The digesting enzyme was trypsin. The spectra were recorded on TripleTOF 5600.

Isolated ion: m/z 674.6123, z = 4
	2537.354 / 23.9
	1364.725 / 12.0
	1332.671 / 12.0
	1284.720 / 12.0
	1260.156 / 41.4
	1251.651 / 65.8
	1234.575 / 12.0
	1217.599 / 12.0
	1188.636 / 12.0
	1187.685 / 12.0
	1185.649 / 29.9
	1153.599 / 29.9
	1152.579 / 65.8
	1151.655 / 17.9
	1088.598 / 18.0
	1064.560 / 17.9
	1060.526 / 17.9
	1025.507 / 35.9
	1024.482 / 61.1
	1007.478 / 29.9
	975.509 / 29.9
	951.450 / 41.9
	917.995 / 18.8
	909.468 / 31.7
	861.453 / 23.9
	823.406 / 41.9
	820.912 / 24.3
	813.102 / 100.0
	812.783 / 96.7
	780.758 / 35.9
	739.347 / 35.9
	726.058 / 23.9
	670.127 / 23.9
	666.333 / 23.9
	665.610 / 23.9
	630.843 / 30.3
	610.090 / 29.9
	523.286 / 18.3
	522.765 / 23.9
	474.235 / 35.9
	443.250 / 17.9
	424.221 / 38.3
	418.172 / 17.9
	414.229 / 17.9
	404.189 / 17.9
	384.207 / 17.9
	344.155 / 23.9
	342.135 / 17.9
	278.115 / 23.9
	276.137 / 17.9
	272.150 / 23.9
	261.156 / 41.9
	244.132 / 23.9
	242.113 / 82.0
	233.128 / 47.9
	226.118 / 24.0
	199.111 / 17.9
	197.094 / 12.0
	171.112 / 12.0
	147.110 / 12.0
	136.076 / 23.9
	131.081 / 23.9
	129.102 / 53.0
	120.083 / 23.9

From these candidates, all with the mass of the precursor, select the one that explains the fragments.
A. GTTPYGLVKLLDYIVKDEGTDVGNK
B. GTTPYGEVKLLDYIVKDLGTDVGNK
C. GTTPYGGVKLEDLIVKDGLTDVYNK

Candidate C, GTTPYGGVKLEDLIVKDGLTDVYNK. Compare the matched b and y ions: 7 for A, 7 for B and 18 for C.

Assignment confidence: 0.99
Assignments:
129.102 → y1-H2O
131.081 → y2^2+
136.076 → Imm-Y
147.110 → y1
171.112 → int. GL
242.113 → b3-H2O
244.132 → y2-NH3
261.156 → y2
278.115 → int. YN
424.221 → y3
474.235 → int. PYGGV
523.286 → y4
666.333 → b13^2+
726.058 → y20^3+
739.347 → y6
812.783 → y22^3+
861.453 → b9
909.468 → y8
917.995 → y16^2+
1007.478 → y9-NH3
1024.482 → y9
1088.598 → y20^2+
1152.579 → y10
1251.651 → y11
1260.156 → y23-H2O^2+
1364.725 → y12
2537.354 → y23